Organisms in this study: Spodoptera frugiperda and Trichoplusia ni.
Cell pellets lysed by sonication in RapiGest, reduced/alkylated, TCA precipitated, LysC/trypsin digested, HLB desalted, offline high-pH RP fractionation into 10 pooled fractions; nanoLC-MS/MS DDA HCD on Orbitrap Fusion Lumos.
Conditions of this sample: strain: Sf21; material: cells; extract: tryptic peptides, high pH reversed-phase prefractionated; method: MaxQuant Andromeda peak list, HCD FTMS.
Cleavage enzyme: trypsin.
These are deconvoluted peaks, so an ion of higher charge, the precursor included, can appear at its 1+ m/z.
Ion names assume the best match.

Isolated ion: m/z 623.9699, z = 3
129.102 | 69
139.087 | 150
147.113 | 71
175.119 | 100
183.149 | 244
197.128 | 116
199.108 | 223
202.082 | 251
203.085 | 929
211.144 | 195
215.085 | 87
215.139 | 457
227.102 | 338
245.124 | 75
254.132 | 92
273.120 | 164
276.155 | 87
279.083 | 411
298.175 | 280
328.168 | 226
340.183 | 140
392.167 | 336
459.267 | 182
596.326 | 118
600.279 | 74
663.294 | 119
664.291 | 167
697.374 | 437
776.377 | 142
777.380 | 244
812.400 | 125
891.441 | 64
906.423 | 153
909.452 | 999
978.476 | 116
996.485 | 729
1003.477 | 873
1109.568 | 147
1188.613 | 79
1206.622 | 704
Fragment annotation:
- y1, 175.12
- y4, 459.27
- y5, 596.33
- y6, 697.37
- y7, 812.40
- y8, 909.45
- y9, 996.49
- y10, 1109.57
- y11, 1206.62
- b2, 279.08
- b3, 392.17
- y6-H2O(2+), 340.18
- y8-H2O, 891.44
- y9-H2O, 978.48
- y11-H2O, 1188.61
- b2-CH4SO, 215.09
- b3-CH4SO, 328.17
- b7-CH4SO, 600.28
- int PL-CO, 183.15
- int SGG, 202.08
- int PL, 211.14
- int SGGA, 273.12
- int PLS, 298.18
Best hit: M(ox)MISGGAPLSPDTHGQVR, 0.55; MM(ox)ISGGAPLSPDTHGQVR, 0.45
Localization is not certain.